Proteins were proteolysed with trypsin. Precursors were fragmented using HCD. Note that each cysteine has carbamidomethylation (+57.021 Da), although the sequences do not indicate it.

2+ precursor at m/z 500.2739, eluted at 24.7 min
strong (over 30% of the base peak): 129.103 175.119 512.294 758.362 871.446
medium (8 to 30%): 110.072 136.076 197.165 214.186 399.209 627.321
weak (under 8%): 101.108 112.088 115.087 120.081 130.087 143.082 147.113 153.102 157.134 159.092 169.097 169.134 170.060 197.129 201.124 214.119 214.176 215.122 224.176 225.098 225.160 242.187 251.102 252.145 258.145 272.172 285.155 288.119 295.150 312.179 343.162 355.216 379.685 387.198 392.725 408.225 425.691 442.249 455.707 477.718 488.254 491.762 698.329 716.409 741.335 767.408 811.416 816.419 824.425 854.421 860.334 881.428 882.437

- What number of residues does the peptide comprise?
  The peptide is 8 residues long.

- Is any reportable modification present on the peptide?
  None.

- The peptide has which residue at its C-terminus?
  It is arginine (R).

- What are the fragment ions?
  175.119 y1 +R, 312.179 y2 +H, 399.209 y3 +S, 512.294 y4 +L, 627.321 y5 +D, 758.362 y6 +M, 379.685 y6^2, 871.446 y7 +L, 242.187 b2 +KL, 488.254 b4 +MD, 295.150 y2-NH3, 741.335 y6-NH3, 854.421 y7-NH3, 224.176 b2-H2O, 225.160 b2-NH3, 355.216 b3-H2O, 101.108 a1, 491.762 p-NH3^2, 201.124 int LS, 225.098 int SH, 110.072 imm(H), 112.088 imm(R-NH3)

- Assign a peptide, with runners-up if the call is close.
  KLMDLSHR
Confidence in the match: 0.99

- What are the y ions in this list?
  y1, y2, y3, y4, y5, y6 and y7.

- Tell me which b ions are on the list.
  b2 and b4.